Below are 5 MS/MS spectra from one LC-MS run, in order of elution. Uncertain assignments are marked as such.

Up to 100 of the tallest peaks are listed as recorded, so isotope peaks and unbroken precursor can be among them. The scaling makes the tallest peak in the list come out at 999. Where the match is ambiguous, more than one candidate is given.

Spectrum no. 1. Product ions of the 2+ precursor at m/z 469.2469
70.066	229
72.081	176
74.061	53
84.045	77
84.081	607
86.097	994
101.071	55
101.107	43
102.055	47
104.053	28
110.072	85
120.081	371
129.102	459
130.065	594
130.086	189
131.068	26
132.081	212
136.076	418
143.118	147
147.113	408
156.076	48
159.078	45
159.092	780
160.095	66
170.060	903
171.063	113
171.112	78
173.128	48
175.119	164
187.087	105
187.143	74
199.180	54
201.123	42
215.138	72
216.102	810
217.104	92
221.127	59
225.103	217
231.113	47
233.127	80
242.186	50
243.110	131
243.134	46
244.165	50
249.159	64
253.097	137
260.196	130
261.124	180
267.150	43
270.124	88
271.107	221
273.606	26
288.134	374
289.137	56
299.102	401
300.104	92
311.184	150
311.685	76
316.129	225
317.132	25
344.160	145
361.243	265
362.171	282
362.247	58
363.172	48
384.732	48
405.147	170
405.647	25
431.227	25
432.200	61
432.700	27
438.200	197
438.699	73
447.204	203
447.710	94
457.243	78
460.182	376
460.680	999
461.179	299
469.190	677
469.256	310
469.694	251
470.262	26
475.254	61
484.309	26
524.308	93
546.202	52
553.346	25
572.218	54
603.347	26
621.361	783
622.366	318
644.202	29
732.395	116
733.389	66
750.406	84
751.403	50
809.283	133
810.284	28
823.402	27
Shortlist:
1. WEPYTLK with an M+1 precursor, high, 99%
Protein match: Carboxylic ester hydrolase (PSYICH_LOCUS3523, A0A9P0CM68)
Interpreted peaks: imm P 70.066, imm T 74.061, imm E-H2O 84.045, imm K-NH3 84.081, imm L/I 86.097, imm K 101.107, imm E 102.055, y1-H2O+ 129.102, y1-NH3+ 130.086, imm Y 136.076, y1+ 147.113, imm W 159.092, imm W M+1 160.095, y2-H2O+ 242.186, y2+ 260.196, a2+ 288.134, a2+ M+1 289.137, y5++ 311.184, y5++ M+1 311.685, b2+ 316.129, b2+ M+1 317.132, int(PYT-H2O) 344.160, y3+ 361.243, int(PYT) 362.171, y3+ M+1 362.247, int(PYT) M+1 363.172, int(PYTL) 475.254, y4+ 524.308, y5-H2O+ 603.347, y5+ 621.361, y5+ M+1 622.366, y6-H2O+ 732.395, y6+ 750.406, y6+ M+1 751.403

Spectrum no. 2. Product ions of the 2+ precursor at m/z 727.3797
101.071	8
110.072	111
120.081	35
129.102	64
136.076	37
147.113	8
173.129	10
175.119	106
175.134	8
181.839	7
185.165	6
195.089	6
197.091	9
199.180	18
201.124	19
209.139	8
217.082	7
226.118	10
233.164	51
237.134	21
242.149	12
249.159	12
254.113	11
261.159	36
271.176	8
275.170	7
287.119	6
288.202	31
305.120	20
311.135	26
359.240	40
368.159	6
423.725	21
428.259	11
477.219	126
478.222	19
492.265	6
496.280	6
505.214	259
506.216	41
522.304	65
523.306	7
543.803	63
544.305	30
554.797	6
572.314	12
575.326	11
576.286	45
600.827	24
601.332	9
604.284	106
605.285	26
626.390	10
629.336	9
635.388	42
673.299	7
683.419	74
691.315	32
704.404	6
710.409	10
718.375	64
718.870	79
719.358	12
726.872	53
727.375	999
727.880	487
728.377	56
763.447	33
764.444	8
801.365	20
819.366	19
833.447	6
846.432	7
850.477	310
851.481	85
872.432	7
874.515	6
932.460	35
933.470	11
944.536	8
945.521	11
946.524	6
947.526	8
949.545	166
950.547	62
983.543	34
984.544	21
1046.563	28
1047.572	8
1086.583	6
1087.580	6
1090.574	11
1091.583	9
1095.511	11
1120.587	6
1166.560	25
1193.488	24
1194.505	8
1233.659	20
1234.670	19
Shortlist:
1. VN[Ammonia-loss]GGGHVSQIYAIR, medium, 75%
2. another sequence or form, very low, 25%
Interpreted peaks: imm Q 101.071, imm H 110.072, imm Y 136.076, y1+ 175.119, int(GH) 195.089, b2+ 197.091, int(HV-CO) 209.139, a3+ 226.118, int(HV) 237.134, int(QI) 242.149, b3+ 254.113, y2-NH3+ 271.176, y2+ 288.202, b4+ 311.135, y3+ 359.240, b5+ 368.159, a6+ 477.219, a6+ M+1 478.222, b6+ 505.214, b6+ M+1 506.216, y4+ 522.304, y4+ M+1 523.306, y9++ 543.803, y9++ M+1 544.305, y10++ 572.314, a7+ 576.286, y11++ 600.827, y11++ M+1 601.332, b7+ 604.284, b7+ M+1 605.285, y12++ 629.336, y5+ 635.388, b8-H2O+ 673.299, b8+ 691.315, precursor-H2O++ 718.375, precursor-NH3++ 718.870, precursor++ 727.375, precursor++ M+1 727.880, precursor++ M+2 728.377, y6+ 763.447, y6+ M+1 764.444, b9-H2O+ 801.365, b9+ 819.366, y7-NH3+ 833.447, y7+ 850.477, y7+ M+1 851.481, b10+ 932.460, b10+ M+1 933.470, y8+ 949.545, y8+ M+1 950.547, b11+ 1095.511, b12+ 1166.560

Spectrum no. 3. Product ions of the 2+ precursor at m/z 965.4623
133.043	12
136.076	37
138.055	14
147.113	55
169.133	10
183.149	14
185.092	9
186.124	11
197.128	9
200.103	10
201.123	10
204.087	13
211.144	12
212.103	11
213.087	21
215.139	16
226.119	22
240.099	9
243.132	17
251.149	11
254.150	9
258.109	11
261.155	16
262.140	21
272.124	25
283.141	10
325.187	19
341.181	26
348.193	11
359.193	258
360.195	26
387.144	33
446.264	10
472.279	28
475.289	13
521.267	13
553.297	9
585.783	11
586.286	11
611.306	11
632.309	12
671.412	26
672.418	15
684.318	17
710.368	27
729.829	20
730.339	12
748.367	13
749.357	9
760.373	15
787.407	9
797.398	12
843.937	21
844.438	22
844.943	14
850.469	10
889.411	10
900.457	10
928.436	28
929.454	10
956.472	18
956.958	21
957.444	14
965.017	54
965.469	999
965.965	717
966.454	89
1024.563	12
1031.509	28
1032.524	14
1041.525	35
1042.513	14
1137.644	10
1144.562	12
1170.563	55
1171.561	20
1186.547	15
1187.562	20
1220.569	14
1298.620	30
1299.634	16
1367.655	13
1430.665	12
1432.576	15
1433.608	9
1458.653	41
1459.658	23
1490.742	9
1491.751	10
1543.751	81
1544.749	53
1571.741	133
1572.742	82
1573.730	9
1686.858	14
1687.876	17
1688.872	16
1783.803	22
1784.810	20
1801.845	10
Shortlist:
1. C[Pyro-carbamidomethyl]SRPIISMLEQC[Carbamidomethyl]LPDK, medium, 70%
2. another sequence or form, very low, 30%
Interpreted peaks: imm C(cam) 133.043, y1+ 147.113, int(PI-CO) 183.149, int(PD-CO) 185.092, int(IS) 201.123, int(PI) 211.144, int(PD) 213.087, int(LE-CO) 215.139, int(EQ-H2O) 240.099, int(LE) 243.132, int(EQ) 258.109, y2+ 262.140, y3-H2O+ 341.181, y3+ 359.193, y3+ M+1 360.195, b3+ 387.144, y4+ 472.279, b9++ 521.267, b10++ 585.783, b10++ M+1 586.286, y5+ 632.309, b6+ 710.368, b12++ 729.829, y6+ 760.373, b7+ 797.398, y7+ 889.411, b8+ 928.436, precursor-H2O++ 956.472, precursor-NH3++ 956.958, precursor++ 965.469, precursor++ M+1 965.965, b9+ 1041.525, b10+ 1170.563, b10+ M+1 1171.561, y10+ 1220.569, b11+ 1298.620, b11+ M+1 1299.634, a12+ 1430.665, b12+ 1458.653, b12+ M+1 1459.658, a13+ 1543.751, a13+ M+1 1544.749, b13+ 1571.741, b13+ M+1 1572.742, b15+ 1783.803, b15+ M+1 1784.810

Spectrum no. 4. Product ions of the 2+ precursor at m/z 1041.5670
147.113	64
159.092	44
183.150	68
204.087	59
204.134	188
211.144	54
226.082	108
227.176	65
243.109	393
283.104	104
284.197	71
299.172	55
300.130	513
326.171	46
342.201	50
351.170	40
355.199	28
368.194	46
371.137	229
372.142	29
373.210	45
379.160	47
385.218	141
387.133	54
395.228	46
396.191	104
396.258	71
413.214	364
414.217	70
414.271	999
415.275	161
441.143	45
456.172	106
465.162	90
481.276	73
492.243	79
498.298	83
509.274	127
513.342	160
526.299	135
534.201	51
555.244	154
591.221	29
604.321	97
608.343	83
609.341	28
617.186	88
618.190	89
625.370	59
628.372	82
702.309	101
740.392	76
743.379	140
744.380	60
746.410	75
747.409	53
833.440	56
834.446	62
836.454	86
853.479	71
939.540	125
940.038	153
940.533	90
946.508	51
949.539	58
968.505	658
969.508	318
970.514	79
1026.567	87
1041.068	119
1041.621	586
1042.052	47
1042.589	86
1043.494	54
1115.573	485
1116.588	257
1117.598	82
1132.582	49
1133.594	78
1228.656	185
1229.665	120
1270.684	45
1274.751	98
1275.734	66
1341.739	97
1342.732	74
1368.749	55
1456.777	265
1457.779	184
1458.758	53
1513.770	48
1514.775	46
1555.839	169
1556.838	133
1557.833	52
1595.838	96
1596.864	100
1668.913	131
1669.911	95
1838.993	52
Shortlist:
1. NQGLLVDLLFPNEDVPIGK with an M+1 precursor, high, 99%
Protein match: RRM domain-containing protein (PSYICH_LOCUS3988, A0A9P0CMB6)
Interpreted peaks: y1+ 147.113, int(PI-CO) 183.150, y2+ 204.134, int(PI) 211.144, b2-NH3+ 226.082, int(LL) 227.176, b2+ 243.109, b3-NH3+ 283.104, int(GLL) 284.197, int(QGL) 299.172, b3+ 300.130, int(DLL) 342.201, a4+ 385.218, b4-NH3+ 396.191, y4-H2O+ 396.258, b4+ 413.214, b4+ M+1 414.217, y4+ 414.271, y4+ M+1 415.275, int(PNED) 456.172, b5-NH3+ 509.274, y5+ 513.342, b5+ 526.299, int(PNEDV) 555.244, b6-NH3+ 608.343, b6-NH3+ M+1 609.341, b6+ 625.370, y6+ 628.372, b7+ 740.392, b8-NH3+ 836.454, b8+ 853.479, b9-NH3+ 949.539, y9+ 968.505, y9+ M+1 969.508, y9+ M+2 970.514, precursor++ 1041.068, y10+ 1115.573, y11+ 1228.656, y11+ M+1 1229.665, y12+ 1341.739, y12+ M+1 1342.732, y13+ 1456.777, y13+ M+1 1457.779, y14+ 1555.839, y14+ M+1 1556.838, y14+ M+2 1557.833, y15+ 1668.913, y15+ M+1 1669.911

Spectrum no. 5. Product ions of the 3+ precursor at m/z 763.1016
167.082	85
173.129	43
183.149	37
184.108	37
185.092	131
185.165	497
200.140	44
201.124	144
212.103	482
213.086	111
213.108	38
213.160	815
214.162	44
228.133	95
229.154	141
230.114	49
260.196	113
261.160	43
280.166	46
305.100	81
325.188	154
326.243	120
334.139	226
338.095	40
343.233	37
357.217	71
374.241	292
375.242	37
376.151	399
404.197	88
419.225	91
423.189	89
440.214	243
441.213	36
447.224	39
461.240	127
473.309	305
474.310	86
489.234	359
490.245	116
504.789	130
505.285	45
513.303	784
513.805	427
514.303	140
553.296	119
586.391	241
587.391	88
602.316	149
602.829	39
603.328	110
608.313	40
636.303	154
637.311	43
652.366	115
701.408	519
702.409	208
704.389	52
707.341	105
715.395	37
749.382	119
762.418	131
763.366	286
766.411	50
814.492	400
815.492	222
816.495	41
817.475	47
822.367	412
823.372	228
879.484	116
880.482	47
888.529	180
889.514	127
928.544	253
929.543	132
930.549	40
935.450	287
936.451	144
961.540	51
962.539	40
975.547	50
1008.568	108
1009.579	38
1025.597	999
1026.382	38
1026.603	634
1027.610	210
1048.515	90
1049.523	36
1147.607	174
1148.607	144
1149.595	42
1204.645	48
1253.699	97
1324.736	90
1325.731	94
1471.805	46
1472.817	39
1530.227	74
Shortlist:
1. LVLPDYLFADLPNLDIVNLK with an M+2 precursor, high, 99%
Protein match: TIR domain-containing protein (PSYICH_LOCUS14673, A0A9P0D9L3)
Interpreted peaks: int(PN-CO) 184.108, int(PD-CO) 185.092, a2+ 185.165, int(NL-CO) 200.140, int(PN) 212.103, int(PD) 213.086, int(PN) M+1 213.108, b2+ 213.160, b2+ M+1 214.162, int(NL) 228.133, y2+ 260.196, int(LF) 261.160, int(LPN) 325.188, b3+ 326.243, int(FAD) 334.139, y3-NH3+ 357.217, y3+ 374.241, y3+ M+1 375.242, int(PDY) 376.151, int(DLPN) 440.214, int(DLPN) M+1 441.213, int(LFAD) 447.224, y4+ 473.309, y4+ M+1 474.310, int(LPDY) 489.234, y9-NH3++ 504.789, y9++ 513.303, y9++ M+1 513.805, y9++ M+2 514.303, int(PNLDI) 553.296, y5+ 586.391, y5+ M+1 587.391, int(PDYLF) 636.303, int(PDYLF) M+1 637.311, int(PNLDIV) 652.366, y6+ 701.408, y6+ M+1 702.409, int(PDYLFA) 707.341, y7+ 814.492, y7+ M+1 815.492, y7+ M+2 816.495, y8+ 928.544, y8+ M+1 929.543, y8+ M+2 930.549, b8+ 961.540, b8+ M+1 962.539, y9-NH3+ 1008.568, y9-NH3+ M+1 1009.579, y9+ 1025.597, y9+ M+1 1026.603, y9+ M+2 1027.610, b10+ 1147.607, b10+ M+1 1148.607, y11+ 1253.699, y12+ 1324.736, y12+ M+1 1325.731, b13+ 1471.805, b13+ M+1 1472.817

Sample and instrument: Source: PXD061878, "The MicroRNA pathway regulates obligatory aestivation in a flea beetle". Sample: Psylliodes chrysocephalus. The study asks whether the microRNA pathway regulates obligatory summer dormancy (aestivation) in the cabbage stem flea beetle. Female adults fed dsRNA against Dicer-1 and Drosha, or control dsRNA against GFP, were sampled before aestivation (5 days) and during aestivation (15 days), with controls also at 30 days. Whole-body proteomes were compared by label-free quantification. Sample conditions: material: whole body, adult females (pool of 4). enzyme=trypsin. Note that the data were acquired on Q Exactive with HCD fragmentation.